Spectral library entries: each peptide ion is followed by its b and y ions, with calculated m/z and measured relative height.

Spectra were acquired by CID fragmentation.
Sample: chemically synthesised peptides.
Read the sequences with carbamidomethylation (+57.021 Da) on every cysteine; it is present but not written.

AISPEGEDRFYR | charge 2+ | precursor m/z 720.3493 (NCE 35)
(272.1605, 7) <b3>|(338.1823, 7) <y2>|(369.2133, 2) <b4>|(443.2143, 4) <y6²⁺>|(471.7250, 67) <y7²⁺>|(478.2276, 1) <b9²⁺>|
(485.2507, 50) <y3>|(498.2558, 8) <b5>|(536.2463, 3) <y8²⁺>|(555.2773, 2) <b6>|(584.7727, 60) <y9²⁺>|(628.2888, 50) <y10²⁺>|
(633.2935, 5) <b11²⁺>|(641.3518, 100) <y4>|(684.3199, 17) <b7>|(684.8307, 17) <y11²⁺>|(756.3787, 15) <y5>|(799.3469, 20) <b8>|
(885.4213, 1) <y6>|(942.4428, 14) <y7>|(955.4479, 13) <b9>|(1071.4854, 1) <y8>|(1102.5164, 5) <b10>|(1168.5382, 7) <y9>|
(1255.5702, 4) <y10>|(1265.5797, 33) <b11>

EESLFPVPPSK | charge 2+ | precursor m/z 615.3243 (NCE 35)
(234.1448, 1) <y2>|(259.0925, 3) <b2>|(264.1630, 1) <y5²⁺>|(331.1976, 3) <y3>|(346.1245, 2) <b3>|(386.2236, 2) <y7²⁺>|
(428.2504, 100) <y4>|(459.2086, 5) <b4>|(486.2816, 2) <y9²⁺>|(527.3188, 4) <y5>|(606.2770, 54) <b5>|(624.3715, 76) <y6>|
(703.3297, 2) <b6>|(771.4399, 35) <y7>|(802.3981, 34) <b7>|(884.5240, 3) <y8>|(899.4509, 1) <b8>|(971.5560, 8) <y9>|
(996.5037, 1) <b9>|(1083.5356, 4) <b10>|(1100.5986, 1) <y10>

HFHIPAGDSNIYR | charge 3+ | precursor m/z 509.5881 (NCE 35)
(175.1190, 1) <y1>|(211.6004, 1) <b3²⁺>|(226.1368, 1) <y3²⁺>|(268.1424, 3) <b4²⁺>|(283.1583, 1) <y4²⁺>|(285.1346, 4) <b2>|
(316.6688, 6) <b5²⁺>|(326.6743, 1) <y5²⁺>|(338.1823, 6) <y2>|(352.1874, 13) <b6²⁺>|(380.6981, 4) <b7²⁺>|(384.1878, 1) <y6²⁺>|
(412.6985, 1) <y7²⁺>|(422.1935, 10) <b3>|(438.2116, 11) <b8²⁺>|(448.2170, 1) <y8²⁺>|(451.2664, 3) <y3>|(481.7276, 5) <b9²⁺>|
(496.7434, 100) <y9²⁺>|(535.2776, 43) <b4>|(538.7490, 5) <b10²⁺>|(553.2855, 7) <y10²⁺>|(565.3093, 4) <y4>|(595.2911, 3) <b11²⁺>|
(621.8149, 1) <y11²⁺>|(632.3303, 1) <b5>|(652.3413, 8) <y5>|(676.8228, 2) <b12²⁺>|(695.3491, 2) <y12²⁺>|(703.3674, 1) <b6>|
(760.3889, 1) <b7>|(767.3682, 4) <y6>|(824.3897, 14) <y7>|(875.4158, 1) <b8>|(895.4268, 5) <y8>|(962.4479, 1) <b9>|
(992.4796, 6) <y9>|(1076.4908, 1) <b10>

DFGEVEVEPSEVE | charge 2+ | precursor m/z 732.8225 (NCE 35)
(247.1288, 10) <y2>|(263.1026, 4) <b2>|(320.1241, 2) <b3>|(376.1714, 5) <y3>|(449.1667, 12) <b4>|(463.2035, 6) <y4>|
(548.2351, 22) <b5>|(560.2562, 86) <y5>|(677.2777, 29) <b6>|(689.2988, 100) <y6>|(776.3461, 95) <b7>|(788.3672, 23) <y7>|
(905.3887, 96) <b8>|(917.4099, 28) <y8>|(1002.4415, 5) <b9>|(1016.4783, 21) <y9>|(1089.4735, 12) <b10>|(1145.5209, 2) <y10>|
(1202.5424, 7) <y11>|(1218.5161, 42) <b11>|(1317.5845, 40) <b12>|(1349.6107, 1) <y12>

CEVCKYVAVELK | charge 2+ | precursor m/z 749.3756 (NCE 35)
(260.1969, 26) <y2>|(290.0805, 18) <b2>|(389.1489, 47) <b3>|(389.2395, 47) <y3>|(411.2420, 1) <y7²⁺>|(470.2068, 3) <b7²⁺>|
(475.2895, 3) <y8²⁺>|(488.3079, 16) <y4>|(505.7253, 7) <b8²⁺>|(549.1796, 22) <b4>|(555.2595, 17) <b9²⁺>|(555.3048, 17) <y9²⁺>|
(559.3450, 40) <y5>|(604.8390, 39) <y10²⁺>|(619.7808, 11) <b10²⁺>|(658.4134, 28) <y6>|(669.3603, 7) <y11²⁺>|(676.3229, 9) <b11²⁺>|
(677.2745, 12) <b5>|(821.4767, 60) <y7>|(840.3379, 16) <b6>|(939.4063, 32) <b7>|(949.5717, 43) <y8>|(1010.4434, 25) <b8>|
(1109.5118, 100) <b9>|(1109.6023, 100) <y9>|(1208.6708, 33) <y10>|(1238.5544, 52) <b10>|(1337.7134, 1) <y11>|(1351.6384, 21) <b11>

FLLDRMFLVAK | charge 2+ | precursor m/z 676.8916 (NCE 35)
(218.1499, 21) <y2>|(261.1598, 10) <b2>|(289.1891, 1) <y5²⁺>|(317.2183, 12) <y3>|(323.1896, 1) <b5²⁺>|(354.7093, 1) <y6²⁺>|
(374.2438, 2) <b3>|(388.7098, 1) <b6²⁺>|(430.3024, 11) <y4>|(432.7598, 19) <y7²⁺>|(462.2440, 4) <b7²⁺>|(489.2708, 11) <b4>|
(490.2733, 3) <y8²⁺>|(518.7861, 6) <b8²⁺>|(546.8154, 17) <y9²⁺>|(568.3203, 4) <b9²⁺>|(577.3708, 5) <y5>|(603.3574, 9) <y10²⁺>|
(603.8388, 9) <b10²⁺>|(645.3719, 12) <b5>|(708.4113, 4) <y6>|(776.4124, 9) <b6>|(864.5124, 28) <y7>|(923.4808, 27) <b7>|
(979.5394, 7) <y8>|(1036.5648, 59) <b8>|(1092.6234, 14) <y9>|(1135.6333, 100) <b9>|(1205.7075, 1) <y10>|(1206.6704, 58) <b10>